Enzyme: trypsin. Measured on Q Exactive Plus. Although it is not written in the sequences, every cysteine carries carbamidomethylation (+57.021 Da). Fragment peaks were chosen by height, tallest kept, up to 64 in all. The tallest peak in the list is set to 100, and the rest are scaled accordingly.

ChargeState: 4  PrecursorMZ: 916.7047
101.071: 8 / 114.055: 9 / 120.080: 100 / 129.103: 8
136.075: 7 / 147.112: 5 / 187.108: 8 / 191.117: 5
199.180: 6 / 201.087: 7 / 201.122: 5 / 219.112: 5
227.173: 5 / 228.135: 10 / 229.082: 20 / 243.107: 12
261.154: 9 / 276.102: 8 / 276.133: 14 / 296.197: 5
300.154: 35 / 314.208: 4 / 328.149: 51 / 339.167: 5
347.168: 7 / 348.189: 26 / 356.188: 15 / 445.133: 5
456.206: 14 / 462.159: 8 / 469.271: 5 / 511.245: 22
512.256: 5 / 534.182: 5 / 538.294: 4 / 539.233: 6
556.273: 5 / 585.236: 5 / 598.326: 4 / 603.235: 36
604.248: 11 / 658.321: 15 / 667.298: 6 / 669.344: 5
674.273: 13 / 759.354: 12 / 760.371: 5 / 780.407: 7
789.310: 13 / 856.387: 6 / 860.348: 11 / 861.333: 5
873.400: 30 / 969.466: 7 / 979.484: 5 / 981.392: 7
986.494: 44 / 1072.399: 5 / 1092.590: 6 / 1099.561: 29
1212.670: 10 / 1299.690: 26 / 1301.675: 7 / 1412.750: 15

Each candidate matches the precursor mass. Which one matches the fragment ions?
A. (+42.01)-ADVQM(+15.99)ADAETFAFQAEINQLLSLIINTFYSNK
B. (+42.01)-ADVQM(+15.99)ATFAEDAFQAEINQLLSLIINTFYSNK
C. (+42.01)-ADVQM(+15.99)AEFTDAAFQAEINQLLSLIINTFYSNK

Chosen: A ((+42.01)-ADVQM(+15.99)ADAETFAFQAEINQLLSLIINTFYSNK).

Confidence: 0.99
Assigned peaks: 101.071 (imm Q); 114.055 (b1); 120.080 (imm F); 129.103 (y1-H2O); 136.075 (imm Y); 147.112 (y1); 191.117 (FA-CO internal); 199.180 (LL-CO internal); 201.087 (a2); 201.122 (LS internal); 219.112 (FA internal); 227.173 (LL internal); 228.135 (VQ internal); 229.082 (b2); 243.107 (NQ internal); 261.154 (y2); 276.102 (QM(+15.99) internal); 276.133 (FQ internal); 296.197 (LLS-H2O internal); 300.154 (a3); 314.208 (LLS internal); 328.149 (b3); 347.168 (AFQ internal); 348.189 (y3); 456.206 (b4); 511.245 (y4); 585.236 (b5-H2O); 598.326 (y10-NH3^2+); 603.235 (b5); 658.321 (y5); 674.273 (b6); 759.354 (y6); 789.310 (b7); 856.387 (y7-NH3); 860.348 (b8); 873.400 (y7); 969.466 (y8-NH3); 986.494 (y8); 1099.561 (y9); 1212.670 (y10); 1299.690 (y11)